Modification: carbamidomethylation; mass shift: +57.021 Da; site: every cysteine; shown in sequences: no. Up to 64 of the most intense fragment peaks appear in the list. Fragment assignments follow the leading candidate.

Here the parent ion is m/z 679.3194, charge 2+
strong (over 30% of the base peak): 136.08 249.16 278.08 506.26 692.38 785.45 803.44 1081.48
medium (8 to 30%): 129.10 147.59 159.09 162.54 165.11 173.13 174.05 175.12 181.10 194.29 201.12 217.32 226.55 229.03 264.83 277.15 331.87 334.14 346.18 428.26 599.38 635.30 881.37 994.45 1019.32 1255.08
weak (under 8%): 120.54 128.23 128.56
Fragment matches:
y1-H2O	129.10
immonium Y	136.08
internal LS-CO	173.13
internal LS	201.12
a2	249.16
b2	277.15
b3-H2O	346.18
y4	506.26
y5	635.30
y7	881.37
y8	994.45
y9	1081.48
Candidate sequences:
1. YLSIMDEPDFK: 99%
Modified residues: none
Formula: C62H92N12O20S
Calculated mass: 1356.6272 Da
Error: -2.1 ppm
Observed mass: 1356.624 Da
Order not shown by the fragments: Y1-L2, M5-D6, P8-K11

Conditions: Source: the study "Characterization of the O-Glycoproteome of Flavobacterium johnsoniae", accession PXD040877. The specimen is from Flavobacterium johnsoniae UW101. Experimental condition: strain: UW101; extract: SDS-PAGE gel bands, trypsin digest. The digest was prepared with trypsin. Recorded on Orbitrap Fusion Lumos.